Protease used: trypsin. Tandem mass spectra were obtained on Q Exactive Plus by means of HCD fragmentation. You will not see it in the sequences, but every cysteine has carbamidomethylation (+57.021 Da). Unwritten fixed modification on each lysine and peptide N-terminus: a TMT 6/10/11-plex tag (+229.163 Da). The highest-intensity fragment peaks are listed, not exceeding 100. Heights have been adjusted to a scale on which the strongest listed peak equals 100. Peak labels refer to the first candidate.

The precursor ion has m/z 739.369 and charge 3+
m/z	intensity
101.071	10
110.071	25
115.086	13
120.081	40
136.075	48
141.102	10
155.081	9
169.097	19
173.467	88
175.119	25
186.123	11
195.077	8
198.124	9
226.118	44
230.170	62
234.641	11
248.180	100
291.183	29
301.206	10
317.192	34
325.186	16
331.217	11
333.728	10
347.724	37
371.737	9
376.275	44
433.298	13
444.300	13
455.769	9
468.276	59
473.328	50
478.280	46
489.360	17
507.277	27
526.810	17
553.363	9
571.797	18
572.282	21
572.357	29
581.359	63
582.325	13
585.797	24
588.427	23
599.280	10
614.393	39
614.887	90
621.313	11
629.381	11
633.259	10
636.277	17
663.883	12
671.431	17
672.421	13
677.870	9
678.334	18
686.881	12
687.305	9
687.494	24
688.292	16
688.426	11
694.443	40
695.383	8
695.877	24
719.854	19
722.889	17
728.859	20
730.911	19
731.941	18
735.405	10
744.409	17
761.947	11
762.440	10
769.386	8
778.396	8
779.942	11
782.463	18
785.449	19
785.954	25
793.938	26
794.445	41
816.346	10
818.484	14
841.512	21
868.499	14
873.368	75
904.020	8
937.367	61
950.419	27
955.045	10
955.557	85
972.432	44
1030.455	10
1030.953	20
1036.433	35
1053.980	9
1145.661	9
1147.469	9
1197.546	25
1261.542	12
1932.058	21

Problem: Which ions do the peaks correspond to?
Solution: 101.071 [imm(Q)], 110.071 [imm(H)], 120.081 [imm(F)], 175.119 [y1], 230.170 [intact tag], 234.641 [b2²⁺], 291.183 [b3²⁺], 325.186 [PQV internal], 331.217 [b1], 347.724 [b4²⁺], 468.276 [b2], 478.280 [b6²⁺], 526.810 [b7²⁺], 553.363 [a3], 581.359 [b3], 582.325 [b8-NH3²⁺], 636.277 [y5], 687.305 [y6-CH4SO], 688.292 [y12²⁺], 694.443 [b4], 816.346 [y7-CH4SO], 841.512 [b5], 873.368 [y8-CH4SO], 937.367 [y8], 955.557 [b6], 972.432 [y9-CH4SO], 1036.433 [y9], 1147.469 [y10-NH3], 1197.546 [y11-CH4SO], 1261.542 [y11]

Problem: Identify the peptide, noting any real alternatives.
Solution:
1. THILFNPQVGEDGQEM[Oxidation]R	99%

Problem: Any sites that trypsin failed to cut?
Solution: None were missed.

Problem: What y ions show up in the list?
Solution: y1, y5, y8, y9, y11 and y12.

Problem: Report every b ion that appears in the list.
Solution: b1, b2, b3, b4, b5, b6 and b7.

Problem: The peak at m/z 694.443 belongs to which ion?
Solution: m/z: 694.443 | Ion: b4 | Description: the first 4 residues (THIL), charge 1+